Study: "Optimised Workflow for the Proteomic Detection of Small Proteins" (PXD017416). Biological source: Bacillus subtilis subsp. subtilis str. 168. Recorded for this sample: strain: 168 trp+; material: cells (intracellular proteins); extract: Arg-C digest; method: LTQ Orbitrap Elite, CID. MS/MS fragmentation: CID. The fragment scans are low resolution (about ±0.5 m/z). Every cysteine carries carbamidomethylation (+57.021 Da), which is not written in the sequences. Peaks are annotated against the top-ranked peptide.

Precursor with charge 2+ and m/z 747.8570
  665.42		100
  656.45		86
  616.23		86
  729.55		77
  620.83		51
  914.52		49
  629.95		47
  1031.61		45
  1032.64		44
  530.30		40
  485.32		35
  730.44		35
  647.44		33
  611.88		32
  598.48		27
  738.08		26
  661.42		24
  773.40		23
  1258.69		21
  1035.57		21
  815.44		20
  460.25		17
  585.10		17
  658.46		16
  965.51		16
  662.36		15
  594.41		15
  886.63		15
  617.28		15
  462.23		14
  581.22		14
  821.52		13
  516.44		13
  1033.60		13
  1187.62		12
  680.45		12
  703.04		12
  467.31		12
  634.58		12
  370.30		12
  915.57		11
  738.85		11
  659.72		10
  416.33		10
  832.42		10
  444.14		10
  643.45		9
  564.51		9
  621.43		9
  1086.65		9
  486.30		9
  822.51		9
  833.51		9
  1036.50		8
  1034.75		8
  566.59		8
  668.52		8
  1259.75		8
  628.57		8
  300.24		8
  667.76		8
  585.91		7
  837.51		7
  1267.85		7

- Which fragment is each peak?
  {"y6": 581.22, "y7 +V": 680.45, "y10 +PEE": 1035.57, "b4": 460.25, "b7 +PEE": 815.44, "b8 +V": 914.52, "b10 +GD": 1086.65, "b11 +T": 1187.62, "b12 +A": 1258.69, "b12^2+": 629.95, "b13^2+ +A": 665.42, "a6": 658.46, "b8 isotope": 915.57, "y10 isotope": 1036.50, "b12 isotope": 1259.75}

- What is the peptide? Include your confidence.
  RTTTPEEVGDTAAF
Est. probability: 99%
Not ruled out: none

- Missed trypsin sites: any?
  1 in total, after R1.

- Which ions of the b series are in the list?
  b4, b7, b8, b10, b11, b12 and b13.

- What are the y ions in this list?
  y6, y7 and y10.

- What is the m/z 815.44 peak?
  The ion at m/z 815.44 is b7, corresponding to the first 7 residues (RTTTPEE), charge 1+.